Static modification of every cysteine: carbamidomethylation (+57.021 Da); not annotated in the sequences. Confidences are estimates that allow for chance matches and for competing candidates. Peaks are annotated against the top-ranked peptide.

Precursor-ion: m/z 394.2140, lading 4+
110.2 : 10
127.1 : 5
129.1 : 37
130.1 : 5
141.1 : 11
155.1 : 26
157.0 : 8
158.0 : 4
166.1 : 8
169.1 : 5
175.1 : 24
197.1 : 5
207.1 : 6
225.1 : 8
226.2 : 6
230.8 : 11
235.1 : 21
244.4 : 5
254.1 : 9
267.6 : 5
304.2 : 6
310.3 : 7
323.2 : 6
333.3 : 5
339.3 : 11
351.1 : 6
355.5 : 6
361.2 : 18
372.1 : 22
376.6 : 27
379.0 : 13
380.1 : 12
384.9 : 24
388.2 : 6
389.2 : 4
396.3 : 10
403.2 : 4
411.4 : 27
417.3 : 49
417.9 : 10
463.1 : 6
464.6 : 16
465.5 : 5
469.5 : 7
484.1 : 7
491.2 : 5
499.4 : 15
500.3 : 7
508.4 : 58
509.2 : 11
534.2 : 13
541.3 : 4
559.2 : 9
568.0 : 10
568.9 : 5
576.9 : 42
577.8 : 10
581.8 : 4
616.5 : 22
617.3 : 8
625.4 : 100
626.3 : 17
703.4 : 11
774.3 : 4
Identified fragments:
  625.4 y10^2
  508.4 y8^2
  417.3 y10^3
  576.9 y9^2
  175.1 y1
  616.5 y10-18^2
  464.6 y7^2
  534.2 y4
  141.1 a2
  703.4 y12^2
  110.2 Imm-H
  396.3 y6^2
  559.2 b6
  169.1 b2
  541.3 b6-18
Plausible peptides:
* APGVPHSHTRPYVR, 0.99
Modified residues: none
Precursor mass error: -0.3 ppm
Matched intensity: 43%
Bond coverage: 8 of 13
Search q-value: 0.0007
Taxon: Drosophila melanogaster
Neutral mass: 1572.827 Da
Residues whose order the peaks leave open: A1-P2, G3-V4, T9-R10, P11-V13

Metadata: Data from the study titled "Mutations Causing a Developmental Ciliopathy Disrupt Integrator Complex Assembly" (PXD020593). The study's record names Drosophila melanogaster and Homo sapiens. Digest: trypsin. The instrument was Orbitrap Fusion. Fragment m/z values are accurate only to about 0.5.